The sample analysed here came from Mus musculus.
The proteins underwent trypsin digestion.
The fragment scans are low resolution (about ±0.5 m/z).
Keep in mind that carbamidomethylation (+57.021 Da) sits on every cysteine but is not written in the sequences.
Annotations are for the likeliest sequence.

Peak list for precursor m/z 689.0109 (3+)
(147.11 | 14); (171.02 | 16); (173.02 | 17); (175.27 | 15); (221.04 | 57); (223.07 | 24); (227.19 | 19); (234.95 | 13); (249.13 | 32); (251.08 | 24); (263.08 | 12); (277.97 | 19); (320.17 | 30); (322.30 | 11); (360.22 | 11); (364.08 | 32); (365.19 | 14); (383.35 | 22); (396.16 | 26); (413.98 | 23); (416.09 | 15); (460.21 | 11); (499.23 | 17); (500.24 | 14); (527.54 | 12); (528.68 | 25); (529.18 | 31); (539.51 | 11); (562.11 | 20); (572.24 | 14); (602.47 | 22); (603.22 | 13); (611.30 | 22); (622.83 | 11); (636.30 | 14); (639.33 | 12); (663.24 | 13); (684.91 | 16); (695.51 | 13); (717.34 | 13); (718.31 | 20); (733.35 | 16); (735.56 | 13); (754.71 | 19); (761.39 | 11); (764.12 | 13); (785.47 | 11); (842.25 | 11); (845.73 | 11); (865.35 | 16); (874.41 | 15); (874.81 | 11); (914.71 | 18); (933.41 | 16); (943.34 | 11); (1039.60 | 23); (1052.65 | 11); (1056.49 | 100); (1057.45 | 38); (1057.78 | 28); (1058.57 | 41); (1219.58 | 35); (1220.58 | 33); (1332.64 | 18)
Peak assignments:
b2	221.04
b3	320.17
y8^2+	529.18
y5	717.34
b6	733.35
y8	1056.49
y8 13C	1057.45
y9	1219.58
y10	1332.64
Candidates, best first:
1) YGVYSYIYPNKDWIQR - 99%
Mods: none | Chemical formula: C99H137N23O26 | Theoretical neutral mass: 2064.0105 Da | Error: +0.2 ppm | Cleavages seen: 6 of 15 | Protein's organism: Mus musculus